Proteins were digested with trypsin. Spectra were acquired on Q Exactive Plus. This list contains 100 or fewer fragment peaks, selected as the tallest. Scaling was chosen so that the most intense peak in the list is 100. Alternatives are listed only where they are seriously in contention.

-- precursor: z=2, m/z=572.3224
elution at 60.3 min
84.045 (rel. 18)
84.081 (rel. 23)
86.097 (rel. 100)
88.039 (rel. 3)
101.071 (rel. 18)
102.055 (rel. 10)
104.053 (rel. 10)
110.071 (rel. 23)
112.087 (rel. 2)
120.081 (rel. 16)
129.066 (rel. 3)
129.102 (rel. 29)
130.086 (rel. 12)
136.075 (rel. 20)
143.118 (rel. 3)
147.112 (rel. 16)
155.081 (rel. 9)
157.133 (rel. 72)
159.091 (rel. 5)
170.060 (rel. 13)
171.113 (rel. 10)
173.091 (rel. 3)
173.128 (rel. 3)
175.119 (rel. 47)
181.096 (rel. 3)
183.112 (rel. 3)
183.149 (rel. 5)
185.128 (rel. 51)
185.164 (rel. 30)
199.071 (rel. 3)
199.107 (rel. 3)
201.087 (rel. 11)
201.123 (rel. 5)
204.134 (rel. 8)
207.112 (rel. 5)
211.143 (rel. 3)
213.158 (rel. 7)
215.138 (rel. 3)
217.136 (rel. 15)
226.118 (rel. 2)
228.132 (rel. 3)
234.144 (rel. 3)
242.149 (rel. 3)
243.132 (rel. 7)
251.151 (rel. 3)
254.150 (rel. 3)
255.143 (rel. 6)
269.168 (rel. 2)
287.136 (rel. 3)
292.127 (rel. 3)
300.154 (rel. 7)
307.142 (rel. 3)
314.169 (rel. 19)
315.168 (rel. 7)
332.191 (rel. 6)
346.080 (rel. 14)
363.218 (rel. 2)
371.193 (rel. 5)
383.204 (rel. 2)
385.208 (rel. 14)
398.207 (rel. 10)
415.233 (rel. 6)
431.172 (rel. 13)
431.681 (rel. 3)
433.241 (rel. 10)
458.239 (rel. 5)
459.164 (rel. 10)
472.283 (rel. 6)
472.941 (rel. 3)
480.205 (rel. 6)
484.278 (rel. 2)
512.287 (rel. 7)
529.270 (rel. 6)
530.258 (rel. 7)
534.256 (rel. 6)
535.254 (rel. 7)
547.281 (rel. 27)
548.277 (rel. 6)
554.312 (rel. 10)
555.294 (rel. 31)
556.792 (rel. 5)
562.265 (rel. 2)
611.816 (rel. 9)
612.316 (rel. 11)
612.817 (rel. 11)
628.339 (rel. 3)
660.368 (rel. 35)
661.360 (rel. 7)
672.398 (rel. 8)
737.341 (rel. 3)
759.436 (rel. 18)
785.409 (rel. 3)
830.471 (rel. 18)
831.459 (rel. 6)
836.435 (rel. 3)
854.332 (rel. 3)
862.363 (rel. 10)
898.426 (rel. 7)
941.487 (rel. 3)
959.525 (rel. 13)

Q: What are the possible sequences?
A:
- ALEAVINTQGK - 99%

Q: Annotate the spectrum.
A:
84.045 immonium E-H2O
84.081 immonium K-NH3
86.097 immonium L/I
101.071 immonium Q
102.055 immonium E
129.102 y1-H2O
130.086 y1-NH3
143.118 AV-CO internal
147.112 y1
157.133 a2
171.113 AV internal
173.091 EA-CO internal
185.128 b2
185.164 VI-CO internal
201.087 EA internal
204.134 y2
213.158 VI internal
215.138 LE-CO internal
228.132 IN internal
243.132 LE internal
287.136 TQG internal
300.154 EAV internal
314.169 b3
315.168 y3-NH3
332.191 y3
385.208 b4
415.233 y4-H2O
433.241 y4
484.278 b5
529.270 y5-H2O
530.258 y5-NH3
547.281 y5
660.368 y6
759.436 y7
830.471 y8
959.525 y9

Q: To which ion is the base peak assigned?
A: The peak at m/z 86.097 is the ion immonium L/I, which here means the immonium ion of leucine or isoleucine.

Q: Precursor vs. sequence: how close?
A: The computed m/z is 572.3220; the error is therefore +0.6 ppm.